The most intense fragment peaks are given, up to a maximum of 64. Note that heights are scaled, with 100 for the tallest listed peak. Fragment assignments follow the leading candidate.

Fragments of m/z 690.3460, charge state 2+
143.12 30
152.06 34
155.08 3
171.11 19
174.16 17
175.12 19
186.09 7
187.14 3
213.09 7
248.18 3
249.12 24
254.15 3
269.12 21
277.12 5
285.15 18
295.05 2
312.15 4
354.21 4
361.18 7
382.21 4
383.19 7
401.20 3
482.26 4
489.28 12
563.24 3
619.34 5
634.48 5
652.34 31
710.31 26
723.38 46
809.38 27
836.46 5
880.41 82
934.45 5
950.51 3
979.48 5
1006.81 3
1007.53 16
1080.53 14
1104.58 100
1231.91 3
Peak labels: 175.12 is y1, 361.18 is y3, 563.24 is y5, 710.31 is y6, 809.38 is y7, 880.41 is y8, 979.48 is y9, 1080.53 is y10, 171.11 is b2, 401.20 is b4, 383.19 is b4-H2O, 482.26 is b5-H2O, 143.12 is a2
Rank 1: GIETVAVFSDADR (prob. 99%)
Modified residues: none
Error: +3.3 ppm
Explained intensity: 38%
Bond coverage: 9 of 12
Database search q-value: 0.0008
Order taken from the database: G1-I2, S9-D10, A11-D12

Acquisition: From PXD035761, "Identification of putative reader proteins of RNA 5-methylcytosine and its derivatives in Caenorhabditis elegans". This sample is of Caenorhabditis elegans origin. The proteins had been digested by trypsin. Instrument used: Q Exactive. Note that fragments of known charge are reported as if singly charged.